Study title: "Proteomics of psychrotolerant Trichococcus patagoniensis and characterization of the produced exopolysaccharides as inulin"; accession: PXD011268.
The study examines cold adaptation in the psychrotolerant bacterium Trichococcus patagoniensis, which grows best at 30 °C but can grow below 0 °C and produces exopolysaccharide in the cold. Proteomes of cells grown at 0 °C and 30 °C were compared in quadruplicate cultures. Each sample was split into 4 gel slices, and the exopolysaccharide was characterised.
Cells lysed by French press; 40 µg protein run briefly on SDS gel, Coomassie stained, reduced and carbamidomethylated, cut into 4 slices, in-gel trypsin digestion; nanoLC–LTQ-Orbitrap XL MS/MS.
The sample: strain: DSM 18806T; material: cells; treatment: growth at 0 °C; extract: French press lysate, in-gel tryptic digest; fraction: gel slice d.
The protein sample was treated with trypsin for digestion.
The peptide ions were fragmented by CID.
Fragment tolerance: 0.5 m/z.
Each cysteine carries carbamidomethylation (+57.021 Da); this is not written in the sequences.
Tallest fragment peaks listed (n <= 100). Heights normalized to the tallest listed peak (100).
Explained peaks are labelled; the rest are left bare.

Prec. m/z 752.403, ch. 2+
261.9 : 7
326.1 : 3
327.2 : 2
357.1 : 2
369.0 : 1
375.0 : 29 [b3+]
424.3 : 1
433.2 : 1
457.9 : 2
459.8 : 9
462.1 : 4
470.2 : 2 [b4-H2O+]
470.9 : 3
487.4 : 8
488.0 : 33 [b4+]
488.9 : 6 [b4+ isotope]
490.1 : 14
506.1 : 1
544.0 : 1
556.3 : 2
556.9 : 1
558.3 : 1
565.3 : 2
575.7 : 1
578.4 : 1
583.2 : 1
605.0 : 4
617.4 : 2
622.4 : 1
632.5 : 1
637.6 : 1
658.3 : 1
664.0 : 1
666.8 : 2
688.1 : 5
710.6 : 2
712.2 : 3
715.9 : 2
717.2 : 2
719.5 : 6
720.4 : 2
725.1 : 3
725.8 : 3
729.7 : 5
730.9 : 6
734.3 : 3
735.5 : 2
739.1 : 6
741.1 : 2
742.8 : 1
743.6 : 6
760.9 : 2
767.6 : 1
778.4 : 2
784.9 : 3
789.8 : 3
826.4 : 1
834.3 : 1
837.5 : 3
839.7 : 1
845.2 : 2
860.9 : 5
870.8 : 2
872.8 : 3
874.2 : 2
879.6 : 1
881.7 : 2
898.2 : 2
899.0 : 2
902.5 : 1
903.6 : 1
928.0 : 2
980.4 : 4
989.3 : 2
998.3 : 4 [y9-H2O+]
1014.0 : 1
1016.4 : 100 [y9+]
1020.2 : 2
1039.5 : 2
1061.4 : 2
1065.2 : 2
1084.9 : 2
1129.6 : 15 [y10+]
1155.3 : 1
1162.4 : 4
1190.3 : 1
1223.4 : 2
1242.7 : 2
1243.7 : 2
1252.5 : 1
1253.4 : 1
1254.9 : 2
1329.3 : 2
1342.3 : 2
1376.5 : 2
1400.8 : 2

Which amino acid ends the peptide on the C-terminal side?
It is arginine (R).

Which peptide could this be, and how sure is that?
* M(ox)NLIPTVIEQSSR | 99%

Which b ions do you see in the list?
b3 and b4.